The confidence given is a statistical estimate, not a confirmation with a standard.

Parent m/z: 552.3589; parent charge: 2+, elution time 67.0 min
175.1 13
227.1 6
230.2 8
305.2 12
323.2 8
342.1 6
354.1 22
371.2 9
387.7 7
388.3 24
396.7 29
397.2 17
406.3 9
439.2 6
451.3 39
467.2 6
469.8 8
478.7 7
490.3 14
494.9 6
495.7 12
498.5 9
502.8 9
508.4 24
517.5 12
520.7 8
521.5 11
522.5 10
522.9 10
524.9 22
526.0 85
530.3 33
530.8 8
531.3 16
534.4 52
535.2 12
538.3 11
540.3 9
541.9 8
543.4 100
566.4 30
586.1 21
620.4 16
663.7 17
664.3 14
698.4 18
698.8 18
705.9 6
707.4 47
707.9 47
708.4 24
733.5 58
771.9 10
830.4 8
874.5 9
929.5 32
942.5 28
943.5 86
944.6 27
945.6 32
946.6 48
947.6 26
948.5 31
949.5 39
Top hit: [TMTpro]-TTLLPVR - very likely
Mods: a TMTpro tag on the N-terminus | Calculated monoisotopic mass: 1102.7035 Da | Mass error: -0.2 ppm | Share of listed intensity explained: 21% | Backbone bonds with an ion: 5 of 6 | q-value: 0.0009 | Protein match: LytR/CpsA/Psr regulator C-terminal domain-containing protein (KY5_2700c, A0A291Q845) | Protein positions: 463-469 | Measured neutral mass: 1102.703 Da | Residues the ladder does not order: T2-L3
Ions assigned:
  175.1 y1
  354.1 y3-NH3
  371.2 y3
  406.3 b1
  467.2 y4-NH3
  543.4 parent-H2O(2+)
  620.4 b3
  698.4 y6
  733.5 b4
  830.4 b5
  929.5 b6

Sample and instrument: The sample was prepared from Streptomyces formicae. Conditions of this sample: material: whole-cell biomass; medium: SFM agar; time: 5 days growth. Enzyme used for proteolysis: trypsin. The mass spectrometer used was Orbitrap Eclipse, with CID as the fragmentation method. Fragment tolerance: 0.5 m/z.